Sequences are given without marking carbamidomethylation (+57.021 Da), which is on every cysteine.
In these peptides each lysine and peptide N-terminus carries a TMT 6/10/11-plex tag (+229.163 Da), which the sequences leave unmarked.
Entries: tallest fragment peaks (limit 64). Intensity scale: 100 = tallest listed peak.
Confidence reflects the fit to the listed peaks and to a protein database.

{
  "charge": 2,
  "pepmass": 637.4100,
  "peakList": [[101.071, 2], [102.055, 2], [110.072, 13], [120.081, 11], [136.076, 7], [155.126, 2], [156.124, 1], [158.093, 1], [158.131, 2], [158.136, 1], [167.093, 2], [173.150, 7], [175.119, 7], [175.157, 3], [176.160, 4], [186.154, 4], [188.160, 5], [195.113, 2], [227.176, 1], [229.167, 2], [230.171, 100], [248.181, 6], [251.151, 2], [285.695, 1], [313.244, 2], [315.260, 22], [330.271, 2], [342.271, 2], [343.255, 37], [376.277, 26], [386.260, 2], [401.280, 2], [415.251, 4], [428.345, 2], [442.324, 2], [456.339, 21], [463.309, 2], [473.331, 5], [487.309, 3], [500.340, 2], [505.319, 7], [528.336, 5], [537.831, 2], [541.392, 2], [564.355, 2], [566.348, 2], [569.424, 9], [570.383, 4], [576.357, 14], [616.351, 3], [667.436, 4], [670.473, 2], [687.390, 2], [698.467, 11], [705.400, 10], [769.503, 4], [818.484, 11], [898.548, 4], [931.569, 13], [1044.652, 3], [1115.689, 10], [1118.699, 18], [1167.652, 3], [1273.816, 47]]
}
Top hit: IILEAEK
Match probability: 50%
Could also be: LLLEAEK (confidence 50%)
Annotation (first sequence): [(376.277, "y1"), (505.319, "y2"), (576.357, "y3"), (705.400, "y4"), (818.484, "y5"), (931.569, "y6"), (343.255, "b1"), (456.339, "b2"), (569.424, "b3"), (698.467, "b4"), (769.503, "b5"), (898.548, "b6"), (487.309, "y2-18"), (687.390, "y4-18"), (315.260, "a1"), (428.345, "a2"), (670.473, "a4"), (1273.816, "precursor"), (102.055, "imm. E"), (230.171, "intact tag")]

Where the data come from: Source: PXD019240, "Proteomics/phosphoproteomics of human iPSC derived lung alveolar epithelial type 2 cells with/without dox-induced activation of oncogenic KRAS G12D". Taxon: Homo sapiens. The sample: strain: iPSC line with NKX2-1 GFP and SFTPC tdTomato reporters; material: iPSC-derived alveolar epithelial type 2 cells; genotype: doxycycline-inducible KRAS G12D in AAVS1; extract: whole proteome; tmt mix: doxycycline vs vehicle. The proteins underwent trypsin digestion. The measurements were made on Q Exactive HF-X. Fragments with a clear isotope pattern were recalculated as singly charged ions.